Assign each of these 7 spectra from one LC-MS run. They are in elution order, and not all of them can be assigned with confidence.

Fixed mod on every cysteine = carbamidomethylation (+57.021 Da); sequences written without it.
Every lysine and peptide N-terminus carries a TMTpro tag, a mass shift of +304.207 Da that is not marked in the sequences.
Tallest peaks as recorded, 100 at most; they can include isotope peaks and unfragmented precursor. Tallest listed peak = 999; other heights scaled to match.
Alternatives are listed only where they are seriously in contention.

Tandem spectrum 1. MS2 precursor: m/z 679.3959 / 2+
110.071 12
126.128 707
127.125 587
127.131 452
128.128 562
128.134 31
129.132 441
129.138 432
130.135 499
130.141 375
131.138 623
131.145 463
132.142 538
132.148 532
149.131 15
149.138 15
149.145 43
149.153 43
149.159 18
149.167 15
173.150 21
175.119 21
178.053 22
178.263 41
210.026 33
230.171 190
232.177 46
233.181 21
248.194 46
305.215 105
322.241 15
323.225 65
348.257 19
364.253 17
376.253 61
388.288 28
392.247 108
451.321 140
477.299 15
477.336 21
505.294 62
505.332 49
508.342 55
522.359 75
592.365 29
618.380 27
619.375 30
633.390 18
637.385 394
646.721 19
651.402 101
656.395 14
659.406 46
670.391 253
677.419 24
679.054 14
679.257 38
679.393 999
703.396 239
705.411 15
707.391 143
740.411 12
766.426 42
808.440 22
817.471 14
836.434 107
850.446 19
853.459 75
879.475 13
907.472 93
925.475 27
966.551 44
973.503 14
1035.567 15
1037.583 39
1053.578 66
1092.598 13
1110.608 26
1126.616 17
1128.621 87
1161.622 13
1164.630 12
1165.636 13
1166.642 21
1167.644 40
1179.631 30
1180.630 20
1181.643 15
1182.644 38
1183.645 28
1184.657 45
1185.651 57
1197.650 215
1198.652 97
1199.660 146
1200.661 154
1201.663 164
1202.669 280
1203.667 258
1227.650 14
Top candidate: SLSDEAK, probability 99%
Share of listed intensity explained: 70%
Measured neutral mass: 1356.777 Da
Annotated peaks: p++ 679.393; reporter ion 126.128; reporter ion 131.138; reporter ion 127.125; reporter ion 128.128; reporter ion 132.142; reporter ion 132.148; reporter ion 130.135; reporter ion 131.145; reporter ion 127.131; reporter ion 129.132; reporter ion 129.138; reporter ion 130.141; p-H2O++ 670.391; b4 707.391; y1 451.321; b1 392.247; b5 836.434; cleaved tag 305.215; y3 651.402; b6 907.472; y2 522.359; y5 853.459; b2 505.332; y6 966.551; y4 766.426; reporter ion 128.134; b3 592.365; a5 808.440; a2 477.336; y3-H2O 633.390; a1 364.253; a6 879.475

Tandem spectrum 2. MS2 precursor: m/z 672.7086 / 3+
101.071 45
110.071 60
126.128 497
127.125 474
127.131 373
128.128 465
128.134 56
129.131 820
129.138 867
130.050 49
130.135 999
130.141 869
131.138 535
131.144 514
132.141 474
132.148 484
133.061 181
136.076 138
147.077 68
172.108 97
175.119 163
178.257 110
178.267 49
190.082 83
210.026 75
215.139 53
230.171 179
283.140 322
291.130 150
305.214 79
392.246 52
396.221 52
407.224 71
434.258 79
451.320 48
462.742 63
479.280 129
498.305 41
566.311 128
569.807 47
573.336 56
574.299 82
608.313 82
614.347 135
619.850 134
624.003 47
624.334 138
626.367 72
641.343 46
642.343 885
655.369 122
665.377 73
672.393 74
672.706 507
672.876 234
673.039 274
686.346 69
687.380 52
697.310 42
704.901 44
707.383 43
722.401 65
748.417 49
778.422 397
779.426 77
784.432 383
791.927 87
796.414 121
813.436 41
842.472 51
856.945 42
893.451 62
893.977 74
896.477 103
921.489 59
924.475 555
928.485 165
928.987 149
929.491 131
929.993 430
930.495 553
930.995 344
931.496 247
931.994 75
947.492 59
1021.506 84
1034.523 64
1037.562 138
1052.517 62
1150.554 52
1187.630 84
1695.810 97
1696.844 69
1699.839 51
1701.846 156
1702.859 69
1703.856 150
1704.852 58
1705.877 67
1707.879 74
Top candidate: EKEQDAVSFQAR, probability 99%
Share of listed intensity explained: 53%
Measured neutral mass: 2015.104 Da
Annotated peaks: reporter ion 130.135; reporter ion 130.141; reporter ion 129.138; reporter ion 129.131; reporter ion 131.138; reporter ion 131.144; p+++ 672.706; reporter ion 126.128; reporter ion 132.148; reporter ion 132.141; reporter ion 127.125; reporter ion 128.128; y7 778.422; reporter ion 127.131; p+++ isotope 673.039; y1 175.119; b5++ 619.850; b6++ 655.369; y11++ 791.927; y9 1021.506; y5 608.313; b1 434.258; cleaved tag 305.214; y7 isotope 779.426; y8 893.451; b11++ 921.489; reporter ion 128.134; y10 1150.554; b8++ 748.417; imm. Q 101.071; b7++ 704.901; y6 707.383; b3++ 498.305; b9-NH3++ 813.436

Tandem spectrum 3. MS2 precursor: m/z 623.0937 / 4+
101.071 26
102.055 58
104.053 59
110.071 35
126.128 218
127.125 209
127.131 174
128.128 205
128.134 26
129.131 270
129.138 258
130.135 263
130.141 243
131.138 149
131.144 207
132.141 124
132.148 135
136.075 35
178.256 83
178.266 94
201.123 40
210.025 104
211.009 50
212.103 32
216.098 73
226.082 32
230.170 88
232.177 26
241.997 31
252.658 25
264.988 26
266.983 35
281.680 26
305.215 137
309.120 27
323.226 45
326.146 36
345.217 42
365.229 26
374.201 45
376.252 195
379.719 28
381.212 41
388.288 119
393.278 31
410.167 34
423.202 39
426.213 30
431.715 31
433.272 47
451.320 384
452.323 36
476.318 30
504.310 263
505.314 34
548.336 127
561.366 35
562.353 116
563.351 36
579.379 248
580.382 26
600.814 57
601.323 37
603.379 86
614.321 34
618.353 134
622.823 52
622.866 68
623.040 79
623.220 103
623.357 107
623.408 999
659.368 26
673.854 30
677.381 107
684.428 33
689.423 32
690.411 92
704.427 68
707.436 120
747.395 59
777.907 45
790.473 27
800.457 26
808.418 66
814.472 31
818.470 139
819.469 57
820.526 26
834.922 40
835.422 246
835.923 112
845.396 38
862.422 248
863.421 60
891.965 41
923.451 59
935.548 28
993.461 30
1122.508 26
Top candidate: AQNEDMEKDLQQK, probability 99%
Share of listed intensity explained: 63%
Measured neutral mass: 2488.346 Da
Annotated peaks: y1 451.320; reporter ion 129.131; b2 504.310; reporter ion 130.135; reporter ion 129.138; y2 579.379; b5 862.422; b9++ 835.422; reporter ion 130.141; reporter ion 126.128; reporter ion 127.125; reporter ion 131.144; reporter ion 128.128; b1 376.252; reporter ion 127.131; reporter ion 131.138; cleaved tag 305.215; reporter ion 132.148; b3 618.353; internal KD 548.336; reporter ion 132.141; y3 707.436; y2-NH3 562.353; b9++ isotope 835.923; internal EKD 677.381; y3-NH3 690.411; internal DMEK 808.418; b5 isotope 863.421; imm. M 104.053; b4 747.395; imm. E 102.055; b8++ 777.907; b10++ 891.965; b5-NH3 845.396; b3-NH3 601.323; y1 isotope 452.323; y2-H2O 561.366; b2 isotope 505.314; y6++ 684.428; y3-H2O 689.423; y8++ 814.472; b6 993.461; a2 476.318; y5 935.548; y4 820.526; b7 1122.508; imm. Q 101.071; reporter ion 128.134; y2 isotope 580.382; internal EKD-H2O 659.368; y2-NH3++ 281.680

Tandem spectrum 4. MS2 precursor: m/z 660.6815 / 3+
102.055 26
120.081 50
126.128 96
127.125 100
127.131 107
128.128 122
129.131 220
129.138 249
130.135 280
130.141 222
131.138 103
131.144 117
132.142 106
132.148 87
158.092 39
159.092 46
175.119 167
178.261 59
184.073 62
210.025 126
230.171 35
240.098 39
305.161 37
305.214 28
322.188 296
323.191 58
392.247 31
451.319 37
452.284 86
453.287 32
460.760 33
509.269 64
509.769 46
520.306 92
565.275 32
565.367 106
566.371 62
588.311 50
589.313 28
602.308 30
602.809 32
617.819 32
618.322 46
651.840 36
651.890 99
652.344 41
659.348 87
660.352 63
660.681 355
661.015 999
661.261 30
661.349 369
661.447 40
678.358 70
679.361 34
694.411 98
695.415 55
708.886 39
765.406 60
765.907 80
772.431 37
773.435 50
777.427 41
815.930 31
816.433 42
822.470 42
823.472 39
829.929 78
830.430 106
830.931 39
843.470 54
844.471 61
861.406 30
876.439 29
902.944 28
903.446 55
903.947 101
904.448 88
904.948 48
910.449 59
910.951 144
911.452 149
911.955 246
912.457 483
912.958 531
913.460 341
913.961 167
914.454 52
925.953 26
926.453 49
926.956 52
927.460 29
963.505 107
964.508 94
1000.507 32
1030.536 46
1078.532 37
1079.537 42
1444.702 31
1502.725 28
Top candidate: SQPERDWVLNEFR, probability 99%
Share of listed intensity explained: 42%
Measured neutral mass: 1979.023 Da
Annotated peaks: p+++ 660.681; y2 322.188; reporter ion 130.135; reporter ion 129.138; reporter ion 130.141; reporter ion 129.131; y1 175.119; reporter ion 128.128; reporter ion 131.144; y7 963.505; reporter ion 127.131; b11++ isotope 830.430; reporter ion 132.142; reporter ion 131.138; reporter ion 127.125; reporter ion 126.128; y7 isotope 964.508; b2 520.306; reporter ion 132.148; b10++ isotope 765.907; b11++ 829.929; y5 678.358; b6++ 509.269; b10++ 765.406; y2 isotope 323.191; imm. F 120.081; b6++ isotope 509.769; y9++ isotope 618.322; imm. W 159.092; y8 isotope 1079.537; b8++ isotope 652.344; y6 777.427; y1-NH3 158.092; b11++ 2nd isotope 830.931; y2-NH3 305.161; y8 1078.532; b8++ 651.840; y5 isotope 679.361; b7++ isotope 602.809; y9++ 617.819; b6-NH3 1000.507; y4 565.275; b1 392.247; b7++ 602.308; cleaved tag 305.214; imm. E 102.055

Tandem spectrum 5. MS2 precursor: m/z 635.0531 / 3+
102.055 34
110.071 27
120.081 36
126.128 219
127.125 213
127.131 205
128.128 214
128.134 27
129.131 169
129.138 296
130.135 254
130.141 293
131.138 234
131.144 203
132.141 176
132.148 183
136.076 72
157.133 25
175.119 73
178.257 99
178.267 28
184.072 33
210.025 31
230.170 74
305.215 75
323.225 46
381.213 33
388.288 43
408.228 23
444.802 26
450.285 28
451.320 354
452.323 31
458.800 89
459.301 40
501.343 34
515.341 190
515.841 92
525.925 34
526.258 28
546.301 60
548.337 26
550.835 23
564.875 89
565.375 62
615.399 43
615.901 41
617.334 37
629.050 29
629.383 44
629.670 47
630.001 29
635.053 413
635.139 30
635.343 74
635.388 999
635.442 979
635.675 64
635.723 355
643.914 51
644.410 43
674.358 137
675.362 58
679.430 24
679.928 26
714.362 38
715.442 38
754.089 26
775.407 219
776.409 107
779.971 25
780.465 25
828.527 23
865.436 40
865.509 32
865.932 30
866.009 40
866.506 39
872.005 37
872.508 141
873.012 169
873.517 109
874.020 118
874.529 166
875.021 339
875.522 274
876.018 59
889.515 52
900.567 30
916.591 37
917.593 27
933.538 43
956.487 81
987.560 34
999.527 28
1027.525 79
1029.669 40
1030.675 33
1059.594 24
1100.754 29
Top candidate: LRSALALVTGAGSGIGR, probability 99%
Share of listed intensity explained: 46%
Measured neutral mass: 1902.137 Da
Annotated peaks: p+++ 635.053; reporter ion 129.138; reporter ion 130.141; reporter ion 130.135; reporter ion 131.138; reporter ion 126.128; y9 775.407; reporter ion 128.128; reporter ion 127.125; reporter ion 127.131; reporter ion 131.144; b7++ 515.341; reporter ion 132.148; reporter ion 132.141; reporter ion 129.131; y8 674.358; y9 isotope 776.409; b7++ isotope 515.841; b8++ 564.875; b6++ 458.800; cleaved tag 305.215; y1 175.119; b8++ isotope 565.375; y6 546.301; y8 isotope 675.362; b10++ 643.914; p-NH3+++ 629.383; b10++ isotope 644.410; b9++ 615.399; b9++ isotope 615.901; b7 1029.669; b6++ isotope 459.301; b4-NH3 715.442; y7 617.334; b6 916.591; y11 987.560; b7 isotope 1030.675; p-H2O+++ 629.050; b6-NH3++ 450.285; reporter ion 128.134; b6 isotope 917.593; b11++ isotope 679.928; b14++ 779.971; b11++ 679.430; b5-NH3 828.527

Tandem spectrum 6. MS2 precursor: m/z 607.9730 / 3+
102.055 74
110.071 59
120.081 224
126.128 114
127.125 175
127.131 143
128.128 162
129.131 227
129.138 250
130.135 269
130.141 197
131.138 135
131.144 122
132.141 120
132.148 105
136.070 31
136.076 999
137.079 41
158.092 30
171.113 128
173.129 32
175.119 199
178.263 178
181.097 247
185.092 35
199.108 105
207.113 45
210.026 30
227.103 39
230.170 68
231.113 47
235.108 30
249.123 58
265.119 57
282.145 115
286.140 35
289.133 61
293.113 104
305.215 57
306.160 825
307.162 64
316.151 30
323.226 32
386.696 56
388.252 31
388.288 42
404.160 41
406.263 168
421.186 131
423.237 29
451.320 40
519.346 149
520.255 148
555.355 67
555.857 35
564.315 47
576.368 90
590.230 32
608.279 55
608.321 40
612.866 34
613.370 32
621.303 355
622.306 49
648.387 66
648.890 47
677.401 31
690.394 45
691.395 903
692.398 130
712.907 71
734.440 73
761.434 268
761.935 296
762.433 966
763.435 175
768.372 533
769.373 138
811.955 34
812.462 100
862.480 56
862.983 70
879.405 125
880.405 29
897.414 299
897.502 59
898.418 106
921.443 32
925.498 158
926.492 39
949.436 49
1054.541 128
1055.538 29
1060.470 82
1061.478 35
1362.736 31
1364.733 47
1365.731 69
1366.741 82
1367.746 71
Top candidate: TLGDAYEFTVDMR, probability 99%
Share of listed intensity explained: 77%
Measured neutral mass: 1820.897 Da
Annotated peaks: imm. Y 136.076; b5 762.433; b4 691.395; y2 306.160; y6 768.372; y5 621.303; y7 897.414; reporter ion 130.135; reporter ion 129.138; reporter ion 129.131; imm. F 120.081; y1 175.119; reporter ion 130.141; b5 isotope 763.435; reporter ion 127.125; b1 406.263; reporter ion 128.128; b6 925.498; b2 519.346; y4 520.255; reporter ion 127.131; y6 isotope 769.373; reporter ion 131.138; y3 421.186; b4 isotope 692.398; internal LG 171.113; b7 1054.541; y7-H2O 879.405; reporter ion 131.144; reporter ion 132.141; reporter ion 126.128; y7 isotope 898.418; reporter ion 132.148; internal YE 293.113; b3 576.368; y8 1060.470; imm. E 102.055; a5 734.440; y2 isotope 307.162; y2-NH3 289.133; a6 897.502; internal FT 249.123; cleaved tag 305.215; internal YE-CO 265.119; y5 isotope 622.306; internal FT-H2O 231.113; internal AY-CO 207.113; imm. Y isotope 137.079; y3-NH3 404.160; y8 isotope 1061.478; internal LGD 286.140; internal TVD 316.151; internal AY 235.108; y1-NH3 158.092; b7 isotope 1055.538; y7-H2O isotope 880.405

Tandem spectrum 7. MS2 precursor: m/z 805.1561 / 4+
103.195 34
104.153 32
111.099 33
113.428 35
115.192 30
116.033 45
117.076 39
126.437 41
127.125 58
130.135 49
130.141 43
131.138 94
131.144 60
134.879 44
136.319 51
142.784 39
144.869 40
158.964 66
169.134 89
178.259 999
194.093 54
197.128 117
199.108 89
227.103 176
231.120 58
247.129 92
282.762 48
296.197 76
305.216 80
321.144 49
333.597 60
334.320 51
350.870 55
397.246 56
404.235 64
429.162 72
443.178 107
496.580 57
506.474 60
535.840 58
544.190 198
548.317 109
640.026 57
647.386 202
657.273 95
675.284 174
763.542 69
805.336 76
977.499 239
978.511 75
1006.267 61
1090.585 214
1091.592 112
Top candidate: GWVSENIPVVITTEPTEDATVPESDDL, probability 60% / another sequence or form, probability 40%
Measured neutral mass: 3216.595 Da
Annotated peaks: b6 977.499; b7 1090.585; b3 647.386; internal PESDD 544.190; y6 675.284; b7 isotope 1091.592; b2 548.317; internal PTED 443.178; y6-H2O 657.273; reporter ion 131.138; y2 247.129; cleaved tag 305.216; internal PVV 296.197; internal PESD 429.162; reporter ion 131.144; reporter ion 127.125; reporter ion 130.135; reporter ion 130.141

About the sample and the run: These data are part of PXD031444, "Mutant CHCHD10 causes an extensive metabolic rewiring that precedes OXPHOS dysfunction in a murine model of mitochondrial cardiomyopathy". The sample derives from Mus musculus. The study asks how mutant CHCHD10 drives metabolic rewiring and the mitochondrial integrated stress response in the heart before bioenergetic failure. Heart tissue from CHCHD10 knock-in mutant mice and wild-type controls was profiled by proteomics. The sample: material: heart. Digestion enzyme: trypsin. Recorded with HCD fragmentation (instrument: Orbitrap Fusion Lumos).